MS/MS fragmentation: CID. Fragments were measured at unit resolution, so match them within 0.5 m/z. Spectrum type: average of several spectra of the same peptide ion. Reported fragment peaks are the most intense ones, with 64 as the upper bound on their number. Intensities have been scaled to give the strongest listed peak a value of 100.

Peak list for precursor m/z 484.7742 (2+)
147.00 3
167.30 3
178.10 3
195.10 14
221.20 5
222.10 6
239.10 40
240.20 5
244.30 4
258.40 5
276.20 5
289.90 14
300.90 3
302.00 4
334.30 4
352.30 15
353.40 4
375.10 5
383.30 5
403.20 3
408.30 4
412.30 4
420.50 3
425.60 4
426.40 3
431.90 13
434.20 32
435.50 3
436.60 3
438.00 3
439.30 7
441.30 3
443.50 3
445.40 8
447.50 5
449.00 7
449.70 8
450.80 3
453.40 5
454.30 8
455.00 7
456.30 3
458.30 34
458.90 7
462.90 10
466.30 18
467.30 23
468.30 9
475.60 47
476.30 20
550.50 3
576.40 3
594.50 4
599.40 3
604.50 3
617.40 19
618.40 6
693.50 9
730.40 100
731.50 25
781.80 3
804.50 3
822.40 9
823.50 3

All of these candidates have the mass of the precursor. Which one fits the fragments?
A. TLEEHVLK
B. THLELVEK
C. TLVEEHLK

B fits best. In terms of matched b and y ions, the counts are 3 for A, 12 for B and 4 for C.

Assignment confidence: near certain, 99%
Annotation:
- y_1, 147.00
- b_2-18, 221.20
- b_2, 239.10
- y_2, 276.20
- b_3-18, 334.30
- b_3, 352.30
- b_3 iso1, 353.40
- y_3, 375.10
- y_7^2, 434.20
- precursor-18^2, 475.60
- b_5-18, 576.40
- y_5-18, 599.40
- y_5, 617.40
- y_5 iso1, 618.40
- b_6, 693.50
- y_6, 730.40
- y_6 iso1, 731.50
- b_7-18, 804.50
- b_7, 822.40
- b_7 iso1, 823.50